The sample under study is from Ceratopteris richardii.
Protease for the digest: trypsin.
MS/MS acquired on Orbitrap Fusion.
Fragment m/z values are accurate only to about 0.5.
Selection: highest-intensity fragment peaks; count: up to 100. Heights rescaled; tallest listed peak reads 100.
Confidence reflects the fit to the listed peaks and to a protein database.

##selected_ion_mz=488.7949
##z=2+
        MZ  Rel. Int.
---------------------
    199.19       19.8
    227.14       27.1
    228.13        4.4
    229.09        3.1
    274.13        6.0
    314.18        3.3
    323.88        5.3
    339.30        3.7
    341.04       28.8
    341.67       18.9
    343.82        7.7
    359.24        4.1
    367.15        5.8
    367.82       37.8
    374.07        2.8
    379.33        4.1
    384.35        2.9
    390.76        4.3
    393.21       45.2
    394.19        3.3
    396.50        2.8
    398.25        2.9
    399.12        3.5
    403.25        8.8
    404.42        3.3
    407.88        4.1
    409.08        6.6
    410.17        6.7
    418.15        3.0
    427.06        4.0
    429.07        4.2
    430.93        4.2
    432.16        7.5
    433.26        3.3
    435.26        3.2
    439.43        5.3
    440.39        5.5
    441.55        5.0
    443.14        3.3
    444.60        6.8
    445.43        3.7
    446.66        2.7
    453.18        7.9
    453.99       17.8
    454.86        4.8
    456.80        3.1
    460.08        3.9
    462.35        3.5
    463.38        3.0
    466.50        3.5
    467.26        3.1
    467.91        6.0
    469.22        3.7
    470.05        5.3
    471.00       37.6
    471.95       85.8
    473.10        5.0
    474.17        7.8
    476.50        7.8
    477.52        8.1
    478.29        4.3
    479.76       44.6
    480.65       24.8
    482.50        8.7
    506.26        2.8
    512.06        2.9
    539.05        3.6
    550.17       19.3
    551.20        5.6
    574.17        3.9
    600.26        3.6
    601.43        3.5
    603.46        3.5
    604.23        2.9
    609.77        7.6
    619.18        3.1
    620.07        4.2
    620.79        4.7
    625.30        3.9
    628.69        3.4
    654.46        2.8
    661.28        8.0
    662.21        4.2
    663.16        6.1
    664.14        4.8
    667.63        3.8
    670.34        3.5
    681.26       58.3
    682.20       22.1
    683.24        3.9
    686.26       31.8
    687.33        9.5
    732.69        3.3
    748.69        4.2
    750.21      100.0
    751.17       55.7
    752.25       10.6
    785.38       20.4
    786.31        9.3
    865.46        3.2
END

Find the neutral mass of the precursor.
Result 975.575 Da; calc: (m/z − 1.00728) × 2.

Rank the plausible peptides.
LISIFEVR
Posterior probability: 98%

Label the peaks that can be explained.
750.21 -> y6, 751.17 -> y6+i, 479.76 -> precursor-H2O²⁺, 227.14 -> b2, 199.19 -> a2, 550.17 -> y4, 403.25 -> y3, 274.13 -> y2, 551.20 -> y4+i, 314.18 -> b3, 404.42 -> y3+i